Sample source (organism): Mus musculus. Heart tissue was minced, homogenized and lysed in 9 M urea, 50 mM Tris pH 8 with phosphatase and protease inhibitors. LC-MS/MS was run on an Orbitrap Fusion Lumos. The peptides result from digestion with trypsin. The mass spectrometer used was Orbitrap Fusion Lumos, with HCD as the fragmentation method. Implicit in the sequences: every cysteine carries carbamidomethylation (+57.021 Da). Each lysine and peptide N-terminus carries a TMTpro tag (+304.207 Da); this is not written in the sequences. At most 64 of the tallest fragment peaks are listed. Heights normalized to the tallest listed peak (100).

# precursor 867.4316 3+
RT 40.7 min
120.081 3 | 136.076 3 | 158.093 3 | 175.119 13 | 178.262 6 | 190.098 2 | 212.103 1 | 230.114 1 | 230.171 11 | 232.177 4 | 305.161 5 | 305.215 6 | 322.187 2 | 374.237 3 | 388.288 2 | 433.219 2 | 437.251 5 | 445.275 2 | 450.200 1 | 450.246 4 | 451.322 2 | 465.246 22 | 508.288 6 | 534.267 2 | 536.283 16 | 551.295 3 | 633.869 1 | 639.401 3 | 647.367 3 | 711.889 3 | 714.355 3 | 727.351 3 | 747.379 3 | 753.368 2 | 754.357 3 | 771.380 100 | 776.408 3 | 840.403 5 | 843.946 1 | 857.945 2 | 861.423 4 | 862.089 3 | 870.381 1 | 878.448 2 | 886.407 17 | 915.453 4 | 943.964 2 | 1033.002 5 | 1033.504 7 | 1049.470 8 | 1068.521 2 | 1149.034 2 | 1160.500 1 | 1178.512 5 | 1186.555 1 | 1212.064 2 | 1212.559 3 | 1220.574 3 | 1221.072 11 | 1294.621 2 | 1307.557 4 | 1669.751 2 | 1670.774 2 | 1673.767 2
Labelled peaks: y1 (175.119) | y2 (322.187) | y4 (450.246) | y5 (551.295) | y6 (714.355) | y7 (771.380) | y8 (886.407) | y9 (1049.470) | y10 (1178.512) | y11 (1307.557) | y15++ (1033.002) | y16++ (1068.521) | b1 (465.246) | b2 (536.283) | b4 (747.379) | b5 (861.423) | b6++ (647.367) | b7++ (711.889) | b8++ (776.408) | b9++ (857.945) | b10++ (915.453) | b11++ (943.964) | y1-NH3 (158.093) | y2-NH3 (305.161) | y4-NH3 (433.219) | y5-NH3 (534.267) | y7-H2O (753.368) | y7-NH3 (754.357) | y10-H2O (1160.500) | a1 (437.251) | a2 (508.288) | internal PN (212.103) | internal TGA (230.114) | imm(F) (120.081) | imm(Y) (136.076) | cleaved tag (305.215) | y15++ 13C (1033.504)
Peptide: CAPNNKEEYN(deam)GYTGAFR
Match confidence: very strong
Modified residues: deamidation on N10 | Elemental formula: C101[13C]14H172N26[15N]4O36S | Calculated monoisotopic mass: 2599.2622 Da | Precursor error: +4.1 ppm | Intensity explained: 77% | Precursor neutral mass: 2599.273 Da